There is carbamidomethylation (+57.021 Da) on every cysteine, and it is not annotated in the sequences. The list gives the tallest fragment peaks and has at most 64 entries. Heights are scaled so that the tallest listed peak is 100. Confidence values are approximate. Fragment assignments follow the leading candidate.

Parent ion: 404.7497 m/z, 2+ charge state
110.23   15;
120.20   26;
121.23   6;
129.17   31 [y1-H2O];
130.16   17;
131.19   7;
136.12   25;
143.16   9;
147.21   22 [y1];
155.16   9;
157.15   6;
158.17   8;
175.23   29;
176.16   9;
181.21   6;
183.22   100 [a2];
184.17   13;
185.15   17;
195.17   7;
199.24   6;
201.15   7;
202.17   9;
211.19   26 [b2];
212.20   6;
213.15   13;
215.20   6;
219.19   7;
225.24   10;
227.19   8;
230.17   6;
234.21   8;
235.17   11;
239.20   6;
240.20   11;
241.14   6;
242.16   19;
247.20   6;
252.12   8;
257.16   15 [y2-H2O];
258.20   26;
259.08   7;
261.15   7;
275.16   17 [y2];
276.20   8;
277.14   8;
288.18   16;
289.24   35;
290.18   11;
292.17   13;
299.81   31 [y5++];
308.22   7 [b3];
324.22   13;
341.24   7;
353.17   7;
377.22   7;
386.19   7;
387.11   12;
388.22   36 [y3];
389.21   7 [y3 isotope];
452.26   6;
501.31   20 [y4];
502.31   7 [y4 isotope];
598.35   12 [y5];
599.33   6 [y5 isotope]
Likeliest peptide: (-17.03)-QVPILQK, probability 0.99
Mods: cyclisation to pyroglutamate on the N-terminus | Calculated mass: 807.4854 Da | Error: -0.7 ppm | Intensity explained: 38% | Backbone bonds with an ion: 5 of 6 | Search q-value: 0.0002 | From protein: Glutaredoxin 2 (grxB, P0AC61) | Residues whose order the peaks leave open: Q1-V2

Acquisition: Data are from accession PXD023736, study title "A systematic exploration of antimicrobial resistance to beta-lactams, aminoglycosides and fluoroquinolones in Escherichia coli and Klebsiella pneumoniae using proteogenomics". This sample is of Escherichia coli origin. Clinical Escherichia coli and Klebsiella pneumoniae isolates were profiled by whole genome sequencing, broth microdilution susceptibility testing and shotgun proteomics to see which antimicrobial resistance proteins can be detected by LC-MS/MS and explain resistance to beta-lactams, aminoglycosides and fluoroquinolones. Protein abundances, including porins, were compared between resistant and susceptible isolates. Sample conditions: material: cell pellet; medium: Mueller-Hinton II broth; time: overnight culture. Digest: trypsin. Mass spectrometer Orbitrap Fusion Lumos, fragmentation HCD. MS2 resolution: low (0.5 m/z tolerance).